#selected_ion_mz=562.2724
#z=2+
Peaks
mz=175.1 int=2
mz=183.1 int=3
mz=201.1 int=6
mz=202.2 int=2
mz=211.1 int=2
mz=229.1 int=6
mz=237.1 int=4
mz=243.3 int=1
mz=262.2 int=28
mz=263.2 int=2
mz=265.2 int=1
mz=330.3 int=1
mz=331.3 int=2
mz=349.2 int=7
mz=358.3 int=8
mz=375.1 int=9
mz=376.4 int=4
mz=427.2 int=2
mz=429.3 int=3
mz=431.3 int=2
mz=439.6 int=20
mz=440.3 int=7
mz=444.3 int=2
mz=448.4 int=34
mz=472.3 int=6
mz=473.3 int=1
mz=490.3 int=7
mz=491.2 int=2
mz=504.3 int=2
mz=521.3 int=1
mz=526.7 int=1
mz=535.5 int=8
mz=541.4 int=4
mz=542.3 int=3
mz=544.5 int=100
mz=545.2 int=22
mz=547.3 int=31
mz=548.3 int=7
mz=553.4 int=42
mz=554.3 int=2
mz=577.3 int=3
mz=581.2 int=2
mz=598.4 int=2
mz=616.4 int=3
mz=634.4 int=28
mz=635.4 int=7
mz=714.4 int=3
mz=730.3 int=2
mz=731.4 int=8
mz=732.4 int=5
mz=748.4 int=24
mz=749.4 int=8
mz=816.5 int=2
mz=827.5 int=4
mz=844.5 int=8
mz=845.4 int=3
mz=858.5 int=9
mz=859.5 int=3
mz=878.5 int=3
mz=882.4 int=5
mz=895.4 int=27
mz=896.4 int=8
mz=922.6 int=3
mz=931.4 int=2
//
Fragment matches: y1 (175.1); a2 (201.1); b2 (229.1); y2 (262.2); y3 or y7^2 (375.1); y8^2 (448.4); y5 (547.3); y5 iso1 (548.3); parent-H2O^2 (553.4); b5 (577.3); y6 or b6 (634.4); b7-H2O or y7-NH3 (731.4); y7 (748.4); b7 (749.4); b8-H2O (844.5); y8-NH3 (878.5); y8 (895.4); y8 iso1 (896.4); b9-H2O (931.4)
Leading candidate: EVFNSGDISR - very high, 99%
Mods: none
Intensity explained: 50%
Cleavages seen: 6 of 9
Observed mass: 1122.530 Da

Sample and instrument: Organisms in this study: Bathymodiolus thermophilus and Bathymodiolus azoricus. The sample: material: gill tissue. Protease used: trypsin. The fragment scans are low resolution (about ±0.5 m/z).